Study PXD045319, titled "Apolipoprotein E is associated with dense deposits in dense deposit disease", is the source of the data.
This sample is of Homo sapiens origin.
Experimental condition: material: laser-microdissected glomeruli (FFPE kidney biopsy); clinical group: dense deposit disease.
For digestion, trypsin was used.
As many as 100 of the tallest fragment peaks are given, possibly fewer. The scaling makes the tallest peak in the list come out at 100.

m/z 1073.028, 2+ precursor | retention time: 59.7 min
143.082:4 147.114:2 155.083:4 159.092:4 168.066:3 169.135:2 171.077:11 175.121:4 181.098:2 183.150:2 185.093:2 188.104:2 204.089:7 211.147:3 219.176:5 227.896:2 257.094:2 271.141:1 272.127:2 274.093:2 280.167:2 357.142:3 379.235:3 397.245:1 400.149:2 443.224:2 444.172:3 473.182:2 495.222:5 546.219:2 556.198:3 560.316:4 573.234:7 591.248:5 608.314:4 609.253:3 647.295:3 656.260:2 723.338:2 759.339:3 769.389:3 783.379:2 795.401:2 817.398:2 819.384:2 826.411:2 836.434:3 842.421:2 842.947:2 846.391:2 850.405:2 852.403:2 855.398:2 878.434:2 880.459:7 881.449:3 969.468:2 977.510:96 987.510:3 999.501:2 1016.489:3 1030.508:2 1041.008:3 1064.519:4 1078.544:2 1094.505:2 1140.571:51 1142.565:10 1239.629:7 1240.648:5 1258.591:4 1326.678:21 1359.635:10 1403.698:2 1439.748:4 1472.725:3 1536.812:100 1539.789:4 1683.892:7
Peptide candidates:
#1 GDTTSFPLSVYPPGSTVTYR	90%
Modified residues: none
Molecular formula: C97H145N23O32
Theoretical neutral mass: 2144.0426 Da
Matched intensity: 64%
Bond coverage: 9 of 19
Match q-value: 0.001
Observed mass: 2144.041 Da
Specificity: one end was not made by the enzyme
Order not fixed by the main ion series: G1-S5, P13-Y19
Fragment annotation: 155.08: internal-PG, 175.12: y1, 183.15: internal-PL-CO, 211.15: internal-PL, 357.14: b4-H2O, 397.25: internal-PLSV, 444.17: b5-H2O, 591.25: b6-H2O, 609.25: b6, 819.38: b8, 880.46: y8, 977.51: y9, 1064.52: parent-NH3 2+, 1140.57: y10, 1239.63: y11, 1326.68: y12, 1439.75: y13, 1536.81: y14, 1683.89: y15